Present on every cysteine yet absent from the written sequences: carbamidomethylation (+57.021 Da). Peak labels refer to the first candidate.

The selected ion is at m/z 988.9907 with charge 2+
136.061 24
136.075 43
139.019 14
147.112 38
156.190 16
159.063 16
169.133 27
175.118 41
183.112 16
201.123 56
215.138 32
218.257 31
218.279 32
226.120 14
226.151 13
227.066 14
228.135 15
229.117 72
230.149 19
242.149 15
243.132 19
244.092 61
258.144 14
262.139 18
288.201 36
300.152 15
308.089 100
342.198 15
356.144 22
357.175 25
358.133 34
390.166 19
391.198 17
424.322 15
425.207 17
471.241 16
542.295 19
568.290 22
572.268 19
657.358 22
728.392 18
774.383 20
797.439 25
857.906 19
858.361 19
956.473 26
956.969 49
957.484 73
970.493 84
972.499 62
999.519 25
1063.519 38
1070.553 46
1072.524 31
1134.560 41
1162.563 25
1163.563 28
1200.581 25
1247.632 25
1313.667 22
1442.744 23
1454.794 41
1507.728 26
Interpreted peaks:
b(2): 229.117
a(2): 201.123
y(11)-CH4SO: 1070.553
y(11): 1134.560
y(1): 147.112
y(10): 1063.519
y(12): 1247.632
y(10)-CH4SO: 999.519
y(3): 391.198
b(4): 471.241
b(3): 342.198
y(2)-H2O: 226.151
Possible peptides:
- VELEGSDIAGPEGGFKM[+15.9949]PK | fairly high
Modifications: oxidation on M17 | Calculated mass: 1975.9561 Da | Bond coverage: 8 of 18 | Protein match: AHNAK nucleoprotein (ahnak, F1QZ50) | Species: Danio rerio | Order taken from the database: V1-E2, G5-D7, G10-K16, M17-P18

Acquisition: The sample originates from Danio rerio. Recorded for this sample: material: whole brain homogenate. The peptides result from digestion with trypsin. The measurements were made on Q Exactive.